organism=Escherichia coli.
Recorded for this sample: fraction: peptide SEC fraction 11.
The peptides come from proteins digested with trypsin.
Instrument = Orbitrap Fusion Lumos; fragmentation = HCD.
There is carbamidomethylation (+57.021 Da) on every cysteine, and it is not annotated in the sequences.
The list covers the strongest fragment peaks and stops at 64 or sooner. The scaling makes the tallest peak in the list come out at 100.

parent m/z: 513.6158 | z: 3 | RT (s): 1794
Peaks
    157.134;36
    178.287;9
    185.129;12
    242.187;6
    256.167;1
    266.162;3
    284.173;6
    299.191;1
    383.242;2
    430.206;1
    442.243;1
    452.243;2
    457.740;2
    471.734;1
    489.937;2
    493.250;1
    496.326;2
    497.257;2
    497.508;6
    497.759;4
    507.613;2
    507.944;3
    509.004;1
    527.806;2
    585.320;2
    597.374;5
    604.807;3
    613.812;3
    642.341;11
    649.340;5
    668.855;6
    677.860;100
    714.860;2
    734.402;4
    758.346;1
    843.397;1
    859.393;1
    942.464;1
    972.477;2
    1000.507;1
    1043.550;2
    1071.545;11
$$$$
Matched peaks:
284.17	y2 +HK
383.24	y3 +V
496.33	y4 +L
597.37	y5 +T
299.19	y5++
527.81	y9++
585.32	y10++ +D
642.34	y11++ +N
677.86	y12++ +A
452.24	y12+++
734.40	y13++ +I
489.94	y13+++
185.13	b2 +AI
256.17	b3 +A
843.40	b8
942.46	b9 +V
471.73	b9++
266.16	y2-H2O
668.86	y12-H2O++
157.13	a2
507.61	precursor-H2O+++
507.94	precursor-NH3+++
Sequence: AIANDRDSVTLVHK [very strong, 99%]
PTMs: none; Molecular formula: C65H111N21O22; Error: +2.8 ppm; Protein's organism: Escherichia coli; Neutral mass: 1537.826 Da; Termini: one end was not made by the enzyme